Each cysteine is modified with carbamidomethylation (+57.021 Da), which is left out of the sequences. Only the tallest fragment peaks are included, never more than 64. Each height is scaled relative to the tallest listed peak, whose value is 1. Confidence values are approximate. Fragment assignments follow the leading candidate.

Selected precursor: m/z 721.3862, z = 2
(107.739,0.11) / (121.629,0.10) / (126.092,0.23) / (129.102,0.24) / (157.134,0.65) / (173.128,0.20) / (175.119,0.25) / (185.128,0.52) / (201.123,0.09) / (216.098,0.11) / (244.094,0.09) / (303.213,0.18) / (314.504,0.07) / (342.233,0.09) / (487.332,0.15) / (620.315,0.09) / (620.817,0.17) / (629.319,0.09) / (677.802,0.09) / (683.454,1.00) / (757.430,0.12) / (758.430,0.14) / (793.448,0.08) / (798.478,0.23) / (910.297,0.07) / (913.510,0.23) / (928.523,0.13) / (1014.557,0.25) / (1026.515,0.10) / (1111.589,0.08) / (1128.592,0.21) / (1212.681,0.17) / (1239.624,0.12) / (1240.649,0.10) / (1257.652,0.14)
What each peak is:
| m/z | ion |
|---|---|
| 175.119 | y1 |
| 303.213 | y2 |
| 487.332 | y4 |
| 683.454 | y6 |
| 342.233 | y6 2+ |
| 798.478 | y7 |
| 913.510 | y8 |
| 1014.557 | y9 |
| 1128.592 | y10 |
| 1257.652 | y11 |
| 629.319 | y11 2+ |
| 185.128 | b2 |
| 1111.589 | y10-NH3 |
| 1239.624 | y11-H2O |
| 620.315 | y11-H2O 2+ |
| 620.817 | y11-NH3 2+ |
| 157.134 | a2 |
| 216.098 | NT internal |
| 244.094 | EN internal |
Likeliest peptide: ALENTDDPVAIKR [near certain]
Chemical formula: C61H104N18O22; Monoisotopic mass: 1440.7573 Da; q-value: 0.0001; Protein: Clathrin heavy chain (ASPBRDRAFT_75887, A0A1L9UI58); Protein positions: 630-642; Species: Aspergillus brasiliensis

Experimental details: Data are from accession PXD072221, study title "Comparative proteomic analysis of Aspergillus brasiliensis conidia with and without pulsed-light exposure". The sample under study is from Aspergillus brasiliensis CBS 101740. Sample details: strain: CBS 101740; material: conidia; treatment: untreated control; dose: 0 J/cm2. Proteins were digested with trypsin. The experiment used Q Exactive HF as its mass spectrometer.